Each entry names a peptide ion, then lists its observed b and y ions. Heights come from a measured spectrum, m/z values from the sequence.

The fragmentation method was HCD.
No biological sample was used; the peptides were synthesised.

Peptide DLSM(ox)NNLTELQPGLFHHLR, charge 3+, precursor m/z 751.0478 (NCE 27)
175.119	12	y1
229.118	16	b2
288.203	3	y2
316.150	5	b3
425.262	5	y3
488.777	59	y8^2+
562.321	5	y4
673.870	11	y11^2+
709.389	4	y5
724.394	54	y12^2+
780.936	24	y13^2+
837.957	12	y14^2+
879.495	5	y7
894.979	40	y15^2+
968.497	25	y16^2+
976.548	100	y8
1012.013	39	y17^2+
1104.606	16	y9
1275.589	4	b11

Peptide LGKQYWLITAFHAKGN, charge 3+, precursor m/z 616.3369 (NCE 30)
133.061	44	y1
171.113	6	b2
263.640	14	y5^2+
299.208	8	b3
318.177	16	y3
337.174	17	y6^2+
372.693	7	y7^2+
388.708	15	b6^2+
389.214	31	y4
423.217	24	y8^2+
427.266	28	b4
445.250	24	b7^2+
479.759	25	y9^2+
501.792	8	b8^2+
526.273	40	y5
536.301	14	y10^2+
552.316	9	b9^2+
590.330	11	b5
629.341	17	y11^2+
673.342	36	y6
710.872	13	y12^2+
744.379	39	y7
774.902	15	y13^2+
776.409	33	b6
845.426	100	y8
867.460	15	y15^2+
889.493	56	b7
958.510	35	y9
1002.577	9	b8
1071.595	18	y10

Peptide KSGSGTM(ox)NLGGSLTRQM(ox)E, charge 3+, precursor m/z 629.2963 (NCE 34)
148.060	34	y1
216.134	6	b2
273.156	3	b3
295.096	13	y2
333.150	16	b7^2+
340.655	3	y5^2+
360.188	5	b4
390.171	31	b8^2+
397.197	6	y6^2+
417.209	4	b5
423.154	3	y3
440.713	2	y7^2+
446.713	15	b9^2+
475.224	6	b10^2+
497.735	4	y9^2+
518.257	23	b6
547.251	2	b12^2+
554.277	2	y10^2+
579.255	21	y4
611.298	3	y11^2+
654.317	2	b14^2+
665.292	42	b7
680.303	74	y5
732.367	6	b15^2+
735.340	2	y13^2+
779.335	100	b8
793.387	26	y6
796.396	4	b16^2+
892.419	7	b9
937.441	27	y8
949.441	3	b10
994.462	88	y9
1006.462	3	b11
1093.494	6	b12
1107.546	3	y10

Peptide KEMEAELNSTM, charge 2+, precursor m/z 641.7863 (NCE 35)
150.058	100	y1
251.106	67	y2
258.145	15	b2
338.138	4	y3
389.185	16	b3
473.221	3	b8^2+
516.737	5	b9^2+
518.228	21	b4
565.265	3	y5
589.265	30	b5
718.308	81	b6
831.392	53	b7
945.435	24	b8
1032.467	10	b9
1133.514	3	b10

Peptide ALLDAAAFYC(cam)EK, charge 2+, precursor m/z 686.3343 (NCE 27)
147.113	4	y1
185.128	100	b2
276.155	6	y2
298.213	19	b3
409.181	1	y6^2+
413.239	20	b4
436.186	29	y3
444.700	1	y7^2+
480.218	2	y8^2+
484.277	13	b5
555.314	11	b6
594.274	6	y10^2+
599.249	39	y4
626.351	6	b7
650.816	1	y11^2+
746.318	49	y5
773.419	2	b8
817.355	74	y6
888.392	63	y7
959.429	44	y8
1074.456	77	y9
1096.513	1	b10
1187.540	43	y10

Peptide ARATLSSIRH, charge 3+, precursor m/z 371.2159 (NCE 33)
156.077	100	y1
200.619	5	b4^2+
213.135	4	y3^2+
228.146	13	b2
256.651	7	y4^2+
299.183	7	b3
300.167	4	y5^2+
312.178	14	y2
400.230	86	b4
425.262	18	y3
512.294	46	y4
513.314	30	b5
599.326	45	y5
687.378	4	b7

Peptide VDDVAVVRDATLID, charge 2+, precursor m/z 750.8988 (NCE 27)
134.045	1	y1
215.103	10	b2
247.129	53	y2
330.130	46	b3
360.213	6	y3
429.198	13	b4
461.261	3	y4
485.254	2	b9^2+
500.235	21	b5
520.772	4	b10^2+
571.296	19	b11^2+
599.304	13	b6
627.838	13	b12^2+
684.380	4	b13^2+
698.372	2	b7
803.426	15	y7
854.473	5	b8
902.494	26	y8
969.500	4	b9
1001.563	25	y9
1040.537	16	b10
1072.600	38	y10
1141.585	41	b11
1171.668	3	y11
1254.669	100	b12
1286.695	6	y12
1367.753	2	b13
1401.722	3	y13

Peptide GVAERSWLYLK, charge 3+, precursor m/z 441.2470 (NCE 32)
147.113	63	y1
157.097	27	b2
228.134	1	b3
260.197	37	y2
423.260	14	y3
483.282	4	y7^2+
536.344	7	y4
547.803	11	y8^2+
583.322	100	y9^2+
722.424	1	y5
809.456	4	y6

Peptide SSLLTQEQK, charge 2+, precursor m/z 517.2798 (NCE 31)
147.113	37	y1
175.071	23	b2
275.171	13	y2
288.155	30	b3
401.239	10	b4
404.214	10	y3
532.273	18	y4
633.320	99	y5
746.404	100	y6
859.488	31	y7

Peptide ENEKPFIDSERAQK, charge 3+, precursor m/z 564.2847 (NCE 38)
147.113	27	y1
244.093	20	b2
251.119	1	b4^2+
251.658	3	y4^2+
275.171	3	y2
346.208	4	y3
359.696	21	y6^2+
373.135	6	b3
373.179	5	b6^2+
417.209	7	y7^2+
473.751	5	y8^2+
501.230	2	b4
502.310	12	y4
547.285	12	y9^2+
595.812	53	y10^2+
598.283	3	b5
631.352	10	y5
659.859	11	y11^2+
673.323	1	b11^2+
708.841	1	b12^2+
718.384	62	y6
724.381	3	y12^2+
745.352	7	b6
772.871	1	b13^2+
833.411	100	y7
946.495	49	y8
973.463	1	b8
1093.564	24	y9
1190.616	26	y10

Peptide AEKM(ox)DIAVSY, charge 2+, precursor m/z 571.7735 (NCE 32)
182.081	71	y1
201.087	4	b2
269.113	100	y2
296.126	1	b5^2+
329.182	3	b3
352.668	3	b6^2+
368.182	2	y3
388.186	3	b7^2+
437.721	1	b8^2+
476.217	3	b4
481.237	1	b9^2+
591.244	13	b5
704.328	14	b6
775.365	33	b7
874.434	13	b8
942.460	2	y8
961.466	3	b9

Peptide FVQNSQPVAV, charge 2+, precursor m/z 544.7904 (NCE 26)
118.086	100	y1
189.123	85	y2
247.144	9	b2
375.203	16	b3
385.245	28	y4
489.246	8	b4
576.278	8	b5
704.336	60	b6

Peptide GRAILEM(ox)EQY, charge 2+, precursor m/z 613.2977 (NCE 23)
182.081	37	y1
214.130	6	b2
285.167	4	b3
310.140	24	y2
320.692	1	b6^2+
394.210	25	b7^2+
398.251	49	b4
439.182	8	y3
458.731	57	b8^2+
511.335	63	b5
522.761	100	b9^2+
586.218	14	y4
640.378	52	b6
715.260	8	y5
787.413	42	b7
828.344	7	y6
916.456	41	b8
941.428	1	y7
1012.466	2	y8
1044.514	28	b9